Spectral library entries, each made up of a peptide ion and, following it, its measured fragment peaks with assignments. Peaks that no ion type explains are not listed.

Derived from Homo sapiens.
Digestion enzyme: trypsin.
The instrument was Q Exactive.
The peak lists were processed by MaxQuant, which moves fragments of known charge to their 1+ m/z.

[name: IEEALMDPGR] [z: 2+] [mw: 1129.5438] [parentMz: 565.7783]
peak 888.430 16 y8 | peak 759.382 9 y7 | peak 688.346 7 y6 | peak 575.260 7 y5
peak 372.177 7 b3 | peak 330.131 5 int EEA | peak 329.193 100 y3 | peak 312.166 6 y3-NH3
peak 243.134 24 b2 | peak 232.141 7 y2 | peak 215.139 48 a2 | peak 175.119 45 y1
peak 158.092 8 y1-NH3 | peak 112.087 5 immonium R-NH3 | peak 102.055 9 immonium E
END
Match probability: 99%